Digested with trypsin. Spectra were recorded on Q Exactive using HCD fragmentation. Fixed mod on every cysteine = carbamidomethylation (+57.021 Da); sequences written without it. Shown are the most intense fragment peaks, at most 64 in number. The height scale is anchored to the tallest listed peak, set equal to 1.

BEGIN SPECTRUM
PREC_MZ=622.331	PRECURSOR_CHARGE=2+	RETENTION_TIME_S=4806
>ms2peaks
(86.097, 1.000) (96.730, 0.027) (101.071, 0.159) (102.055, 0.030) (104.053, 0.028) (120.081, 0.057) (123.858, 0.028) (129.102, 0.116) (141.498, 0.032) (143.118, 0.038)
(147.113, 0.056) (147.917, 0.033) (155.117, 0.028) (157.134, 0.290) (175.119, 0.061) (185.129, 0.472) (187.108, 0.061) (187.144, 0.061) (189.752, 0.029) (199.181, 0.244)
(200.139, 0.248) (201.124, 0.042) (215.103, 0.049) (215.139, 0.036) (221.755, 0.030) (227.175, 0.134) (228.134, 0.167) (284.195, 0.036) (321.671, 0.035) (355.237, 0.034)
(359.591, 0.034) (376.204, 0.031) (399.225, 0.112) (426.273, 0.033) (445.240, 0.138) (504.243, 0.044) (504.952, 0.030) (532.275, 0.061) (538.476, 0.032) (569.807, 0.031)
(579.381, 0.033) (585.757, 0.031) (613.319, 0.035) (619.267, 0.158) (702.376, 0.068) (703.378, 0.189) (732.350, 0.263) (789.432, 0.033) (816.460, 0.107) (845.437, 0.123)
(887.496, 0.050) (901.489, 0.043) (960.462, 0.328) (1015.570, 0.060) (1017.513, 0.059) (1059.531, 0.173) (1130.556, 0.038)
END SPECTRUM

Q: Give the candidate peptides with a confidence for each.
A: LAVDILDNENK
Posterior probability: 0.99
Could also be: none

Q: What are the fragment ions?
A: 86.097 = imm. L/I | 102.055 = imm. E | 129.102 = y1-H2O | 147.113 = y1 | 157.134 = a2 | 185.129 = b2 | 187.108 = internal VD-CO | 199.181 = internal IL-CO | 215.103 = internal VD | 227.175 = internal IL | 284.195 = b3 | 399.225 = b4 | 504.243 = y4 | 613.319 = p-H2O++ | 619.267 = y5 | 732.350 = y6 | 845.437 = y7 | 960.462 = y8 | 1059.531 = y9

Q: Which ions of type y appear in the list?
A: y1, y4, y5, y6, y7, y8 and y9.

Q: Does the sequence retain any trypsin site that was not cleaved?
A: Missed sites: 0.